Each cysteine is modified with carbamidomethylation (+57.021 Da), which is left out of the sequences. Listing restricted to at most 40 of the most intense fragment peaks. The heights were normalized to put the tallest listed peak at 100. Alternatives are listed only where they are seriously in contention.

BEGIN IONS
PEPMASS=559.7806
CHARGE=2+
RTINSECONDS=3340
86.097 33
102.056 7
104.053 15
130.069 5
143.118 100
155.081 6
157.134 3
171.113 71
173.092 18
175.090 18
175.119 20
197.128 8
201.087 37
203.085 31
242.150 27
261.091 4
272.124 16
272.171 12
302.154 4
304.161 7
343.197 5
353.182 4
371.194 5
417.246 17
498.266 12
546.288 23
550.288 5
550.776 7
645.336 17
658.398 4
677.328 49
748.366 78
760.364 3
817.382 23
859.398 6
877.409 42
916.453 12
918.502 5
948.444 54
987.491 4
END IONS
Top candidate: GLAEAMEIER
Conf.: 99%
Alternative assignments: none
Formula: C46H79N13O17S | Theoretical neutral mass: 1117.5438 Da | Precursor error: +2.6 ppm | Share of listed intensity explained: 85%
Fragment matches:
m/z 175.12: y1
m/z 304.16: y2
m/z 417.25: y3
m/z 546.29: y4
m/z 677.33: y5
m/z 748.37: y6
m/z 877.41: y7
m/z 948.44: y8
m/z 171.11: b2
m/z 242.15: b3
m/z 371.19: b4
m/z 859.40: y7-H2O
m/z 353.18: b4-H2O
m/z 143.12: a2
m/z 343.20: a4
m/z 550.78: precursor-H2O^2
m/z 173.09: int AE-CO
m/z 175.09: int AM-CO
m/z 201.09: int AE
m/z 203.09: int AM
m/z 261.09: int ME
m/z 272.12: int AEA
m/z 86.10: immonium L/I
m/z 102.06: immonium E
m/z 104.05: immonium M

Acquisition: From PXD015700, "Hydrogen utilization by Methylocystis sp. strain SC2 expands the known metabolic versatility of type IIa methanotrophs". Taxonomy: Methylocystis hydrogenophila. Experimental condition: strain: SC2; material: cells. Proteolysis was carried out with trypsin. Acquisition instrument: Q Exactive.